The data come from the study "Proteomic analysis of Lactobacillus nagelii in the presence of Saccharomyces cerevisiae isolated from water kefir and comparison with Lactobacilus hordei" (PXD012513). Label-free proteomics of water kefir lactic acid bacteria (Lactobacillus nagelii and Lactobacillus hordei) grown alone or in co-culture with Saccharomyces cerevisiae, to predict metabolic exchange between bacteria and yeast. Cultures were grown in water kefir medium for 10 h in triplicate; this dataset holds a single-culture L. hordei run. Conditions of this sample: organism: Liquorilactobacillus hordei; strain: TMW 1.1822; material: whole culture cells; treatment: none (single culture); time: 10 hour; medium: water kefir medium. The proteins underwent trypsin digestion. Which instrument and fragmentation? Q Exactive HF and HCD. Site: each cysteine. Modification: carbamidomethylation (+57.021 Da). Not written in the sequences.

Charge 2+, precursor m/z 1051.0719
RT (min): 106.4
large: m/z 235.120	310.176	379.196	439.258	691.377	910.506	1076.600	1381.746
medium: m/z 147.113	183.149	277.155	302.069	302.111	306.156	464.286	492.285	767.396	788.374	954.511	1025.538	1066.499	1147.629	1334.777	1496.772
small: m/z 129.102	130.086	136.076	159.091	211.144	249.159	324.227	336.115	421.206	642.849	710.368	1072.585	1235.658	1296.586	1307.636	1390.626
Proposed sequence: [Gln->pyro-Glu]-QAVPLIDPHAPLVGTGIEYK [uncertain, 50%]; or [Gln->pyro-Glu]-QAVPLLDPHAPLVGTGIEYK [uncertain, 50%]
Fragment ions (best match): y1-H2O = 129.102; y1-NH3 = 130.086; Y immonium = 136.076; y1 = 147.113; int(PL-CO) = 183.149; int(PL) = 211.144; int(PH) = 235.120; int(PHA) = 306.156; y2 = 310.176; int(PLI) = 324.227; b4 = 379.196; y3-H2O = 421.206; int(PLID) = 439.258; a5 = 464.286; b5 = 492.285; y12(2+) = 642.849; y13(2+) = 691.377; y6 = 710.368; y7 = 767.396; y17(2+) = 910.506; b9 = 954.511; b10 = 1025.538; y10 = 1076.600; y11 = 1147.629; b12 = 1235.658; y13 = 1381.746; y14 = 1496.772